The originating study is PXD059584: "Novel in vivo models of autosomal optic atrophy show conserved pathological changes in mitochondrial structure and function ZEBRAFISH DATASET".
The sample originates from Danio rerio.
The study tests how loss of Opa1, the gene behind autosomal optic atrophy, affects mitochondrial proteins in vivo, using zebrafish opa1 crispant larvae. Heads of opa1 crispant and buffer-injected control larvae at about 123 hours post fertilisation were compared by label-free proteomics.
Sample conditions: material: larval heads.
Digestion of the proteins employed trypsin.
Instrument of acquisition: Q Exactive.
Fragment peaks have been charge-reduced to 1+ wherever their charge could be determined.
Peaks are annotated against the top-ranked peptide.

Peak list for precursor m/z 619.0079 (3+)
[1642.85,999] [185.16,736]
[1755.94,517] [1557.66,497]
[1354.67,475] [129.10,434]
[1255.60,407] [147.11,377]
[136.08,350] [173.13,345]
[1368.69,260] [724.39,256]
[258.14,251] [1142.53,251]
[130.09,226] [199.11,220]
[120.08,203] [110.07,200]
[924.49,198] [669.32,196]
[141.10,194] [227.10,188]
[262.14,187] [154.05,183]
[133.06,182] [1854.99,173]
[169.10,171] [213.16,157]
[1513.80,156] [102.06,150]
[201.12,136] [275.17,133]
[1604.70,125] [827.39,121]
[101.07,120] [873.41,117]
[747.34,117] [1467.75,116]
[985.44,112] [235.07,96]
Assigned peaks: 147.11 y1 | 275.17 y2 | 1513.80 y12 | 1642.85 y13 | 1755.94 y14 | 213.16 b2 | 1354.67 b11 | 1467.75 b12 | 129.10 y1-18 | 130.09 y1-17 | 258.14 y2-17 | 669.32 b11-17^2+ | 185.16 a2 | 101.07 Q immonium | 102.06 E immonium | 110.07 H immonium | 136.08 Y immonium
Rank 1: VLEEIRAHYENIIQK
Est. probability: 99%
Chemical formula: C83H135N23O25
Precursor mass error: +1.0 ppm
Intensity explained: 54%
Bonds covered: 7 of 14
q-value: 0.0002
Taxon: Danio rerio
Stretches of unproven order: E4-N11